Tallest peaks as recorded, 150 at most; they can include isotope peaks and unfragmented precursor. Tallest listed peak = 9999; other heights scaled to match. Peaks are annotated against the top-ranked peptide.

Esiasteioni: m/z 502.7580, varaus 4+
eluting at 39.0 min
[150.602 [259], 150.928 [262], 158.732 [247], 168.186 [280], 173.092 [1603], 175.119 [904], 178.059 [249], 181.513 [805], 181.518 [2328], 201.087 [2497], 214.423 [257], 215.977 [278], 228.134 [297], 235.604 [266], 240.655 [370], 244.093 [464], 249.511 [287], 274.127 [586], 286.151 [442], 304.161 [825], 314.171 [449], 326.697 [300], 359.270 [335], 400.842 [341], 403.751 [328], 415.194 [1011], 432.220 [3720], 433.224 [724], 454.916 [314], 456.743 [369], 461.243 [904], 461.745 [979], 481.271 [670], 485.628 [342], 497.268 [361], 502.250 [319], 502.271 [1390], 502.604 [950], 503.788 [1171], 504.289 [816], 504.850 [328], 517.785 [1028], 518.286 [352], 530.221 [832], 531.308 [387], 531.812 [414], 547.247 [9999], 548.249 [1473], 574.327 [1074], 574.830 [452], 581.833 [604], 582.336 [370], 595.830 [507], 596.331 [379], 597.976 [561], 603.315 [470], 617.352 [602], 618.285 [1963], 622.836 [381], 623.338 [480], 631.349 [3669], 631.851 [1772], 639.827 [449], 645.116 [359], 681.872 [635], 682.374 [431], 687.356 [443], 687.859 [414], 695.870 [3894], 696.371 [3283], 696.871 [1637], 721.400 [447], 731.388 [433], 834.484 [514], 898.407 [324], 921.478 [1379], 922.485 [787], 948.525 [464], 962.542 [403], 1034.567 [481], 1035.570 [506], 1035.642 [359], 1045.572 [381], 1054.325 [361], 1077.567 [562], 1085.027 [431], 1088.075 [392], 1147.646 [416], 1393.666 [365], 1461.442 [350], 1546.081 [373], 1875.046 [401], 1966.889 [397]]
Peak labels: 175.12 y1 +R | 304.16 y2 +E | 432.22 y3 +Q | 547.25 y4 +D | 274.13 y4 2+ | 618.29 y5 +A | 603.32 y15 3+ | 201.09 b2 +AE | 314.17 b3 +I | 921.48 b8 | 461.24 b8 2+ | 1034.57 b9 +I | 517.79 b9 2+ | 1147.65 b10 +I | 574.33 b10 2+ | 631.35 b11 2+ +N | 695.87 b12 2+ +E | 731.39 b13 2+ +A | 286.15 y2-H2O | 415.19 y3-NH3 | 530.22 y4-NH3 | 622.84 b11-NH3 2+ | 687.36 b12-NH3 2+ | 173.09 a2 | 228.13 internal LN | 244.09 internal NE | 433.22 y3 iso1 | 461.75 b8 2+ iso1 | 518.29 b9 2+ iso1 | 548.25 y4 iso1 | 574.83 b10 2+ iso1 | 623.34 b11-NH3 2+ iso1 | 631.85 b11 2+ iso1 | 687.86 b12-NH3 2+ iso1 | 696.37 b12 2+ iso1 | 696.87 b12 2+ iso2 | 922.49 b8 iso1 | 1035.57 b9 iso1
Leading candidate: AEIDKLNHIINEADQER (prob. 0.99)
Modified residues: none; Share of listed intensity explained: 67%; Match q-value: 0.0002; Organism: Chlamydomonas reinhardtii; Neutral mass: 2007.003 Da; Stretches of unproven order: A1-E2, D4-H8

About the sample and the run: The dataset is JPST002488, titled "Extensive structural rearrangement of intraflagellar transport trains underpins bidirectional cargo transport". The sample is from Chlamydomonas reinhardtii. Sample details: strain: CC-4422 (dhc1b-3, mt+); genotype: dhc1b-3 temperature-sensitive dynein-2 heavy chain mutant; material: cilia; treatment: 34 °C for 10 hours, in situ DSSO cross-linking; medium: Tris-acetate-phosphate (TAP); extract: DSSO cross-linked peptides, size exclusion chromatography fraction; fraction: SEC C4. Peptides were produced with trypsin as the protease. Tandem mass spectra were obtained on Orbitrap Eclipse.